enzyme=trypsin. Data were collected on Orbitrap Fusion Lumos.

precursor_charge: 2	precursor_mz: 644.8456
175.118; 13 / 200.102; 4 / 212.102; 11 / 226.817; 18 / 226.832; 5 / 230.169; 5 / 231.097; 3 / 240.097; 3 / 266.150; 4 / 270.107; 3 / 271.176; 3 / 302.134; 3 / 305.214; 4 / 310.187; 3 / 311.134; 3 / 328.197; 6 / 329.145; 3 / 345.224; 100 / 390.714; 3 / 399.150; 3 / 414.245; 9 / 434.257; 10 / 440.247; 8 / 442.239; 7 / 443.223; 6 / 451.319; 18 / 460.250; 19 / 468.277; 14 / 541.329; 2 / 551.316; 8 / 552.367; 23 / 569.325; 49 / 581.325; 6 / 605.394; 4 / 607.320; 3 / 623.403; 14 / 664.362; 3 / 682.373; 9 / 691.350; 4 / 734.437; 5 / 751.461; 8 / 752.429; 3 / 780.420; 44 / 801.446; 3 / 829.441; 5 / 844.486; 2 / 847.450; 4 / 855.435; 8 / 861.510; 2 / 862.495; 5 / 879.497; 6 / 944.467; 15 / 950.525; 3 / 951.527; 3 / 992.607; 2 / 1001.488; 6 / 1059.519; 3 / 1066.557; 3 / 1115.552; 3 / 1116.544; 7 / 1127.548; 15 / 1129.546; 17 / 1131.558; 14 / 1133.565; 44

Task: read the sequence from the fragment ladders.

Since the precursor at m/z 644.8456 has charge 2+, its neutral mass is 1287.677 Da.

y series, read from the C-terminus, starting from water plus a proton (19.018):
y1 175.118: +156.100 = R
y3 345.224: +170.106 = possibly A + V, or G + L/I (order not shown)
y4 460.250: +115.026 = tentatively D
y5 607.320: +147.070 = F
y7 855.435: +248.115 = possibly F + T (order not shown)
Intact peptide (MH+) less the final y ion: 433.25 = E with the terminal +304.21

The b series is read from the N-terminus and starts from a proton (1.007):
b1 434.257: +433.250 = E with the terminal +304.21
b2 581.325: +147.068 = F
b3 682.373: +101.048 = T
b4 829.441: +147.068 = F
b5 944.467: +115.026 = tentatively D
b6 1001.488: +57.021 = G
End of the b ladder to MH+ - H2O: 269.19 = possibly L/I + R (order not shown)

b 1001.488 plus y 175.118 differs from the neutral mass plus two protons by 113.09 = L/I

Putting the steps together: (tmtpro)-EFTF[115.026 Da]GLR. This is not a full sequence. Mass does not tell L from I, so L stands for either.

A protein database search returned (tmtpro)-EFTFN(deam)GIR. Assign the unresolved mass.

115.026 Da is N(deam), whose residues add up to 115.027.
The whole peptide comes to 1287.678 Da, against 1287.677 measured.

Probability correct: 99%
Identified fragments:
  345.22 y3
  460.25 y4
  944.47 b5
  175.12 y1
  434.26 b1
  682.37 b3
  855.44 y7
  442.24 y4-H2O
  581.33 b2
  1001.49 b6
  328.20 y3-NH3
  443.22 y4-NH3
  829.44 b4
  305.21 intact tag
  607.32 y5
  664.36 b3-H2O
  271.18 y2-NH3
  801.45 a4